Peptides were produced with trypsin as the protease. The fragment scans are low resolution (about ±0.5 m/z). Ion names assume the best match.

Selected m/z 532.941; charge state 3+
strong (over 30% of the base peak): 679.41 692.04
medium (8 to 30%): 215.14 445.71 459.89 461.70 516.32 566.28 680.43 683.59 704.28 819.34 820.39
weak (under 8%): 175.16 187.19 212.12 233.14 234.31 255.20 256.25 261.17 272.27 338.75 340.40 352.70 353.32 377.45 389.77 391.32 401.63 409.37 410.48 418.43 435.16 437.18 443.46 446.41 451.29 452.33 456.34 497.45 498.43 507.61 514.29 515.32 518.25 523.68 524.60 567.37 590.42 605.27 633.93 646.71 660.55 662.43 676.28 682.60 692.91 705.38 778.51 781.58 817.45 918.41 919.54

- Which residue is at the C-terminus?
  That is lysine (K).

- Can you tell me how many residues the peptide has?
  Its length is 14 residues.

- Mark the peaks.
  a2 187.19, b2 215.14, b8++ 459.89, b9++ 516.32, y5 566.28, y5 isotope 567.37, a6 676.28, y6 679.41, y6 isotope 680.43, y12++ 692.04, b6 704.28, b6 isotope 705.38, y7 778.51, b7 819.34, b7 isotope 820.39, b8 918.41, b8 isotope 919.54

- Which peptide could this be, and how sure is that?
  TLPMFNDVLNFASK
Chance of being right: 99%

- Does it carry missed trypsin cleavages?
  Count: 0.

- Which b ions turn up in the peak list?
  b2, b6, b7, b8 and b9.

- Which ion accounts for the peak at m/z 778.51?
  Ion: y7. m/z: 778.51. Corresponds to the last 7 residues (VLNFASK), charge 1+.